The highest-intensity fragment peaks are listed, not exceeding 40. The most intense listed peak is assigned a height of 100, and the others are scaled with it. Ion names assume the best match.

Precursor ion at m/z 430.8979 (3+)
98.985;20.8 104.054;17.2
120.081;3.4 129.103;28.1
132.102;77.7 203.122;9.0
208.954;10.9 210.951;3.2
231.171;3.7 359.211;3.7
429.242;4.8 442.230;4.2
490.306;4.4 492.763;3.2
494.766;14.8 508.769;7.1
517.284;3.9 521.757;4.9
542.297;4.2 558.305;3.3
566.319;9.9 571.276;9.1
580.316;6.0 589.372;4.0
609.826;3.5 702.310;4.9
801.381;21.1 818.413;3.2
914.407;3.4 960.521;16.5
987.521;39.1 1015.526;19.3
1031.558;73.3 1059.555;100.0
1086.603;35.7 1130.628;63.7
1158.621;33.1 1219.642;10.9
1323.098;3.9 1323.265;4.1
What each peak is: y1 (132.102), b7 (801.381), M immonium (104.054), b5 (571.276), b9-H2O++ (521.757), b6 (702.310), y4 (490.306), b4 (442.230), y5 (589.372), int MVK (359.211), y2 (231.171)
Rank 1: KPSEEMVKMVL
Estimated probability: 99%
Also possible: none in contention
Modifications: none | Chemical formula: C56H99N13O17S2 | Monoisotopic mass: 1289.6723 Da | Mass error: -0.4 ppm | From protein: Integrator complex subunit 3 (INTS3, Q68E01) | Species: Homo sapiens | Observed mass: 1289.672 Da

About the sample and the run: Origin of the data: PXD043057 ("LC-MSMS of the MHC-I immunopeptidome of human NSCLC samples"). The sample was obtained from Homo sapiens. Recorded for this sample: material: lung tumor tissue; clinical group: non-small cell lung carcinoma; extract: MHC class I immunoprecipitation (W6/32), eluted peptides. No protease digestion was performed before the peptides were measured. Data acquired on orbitrap.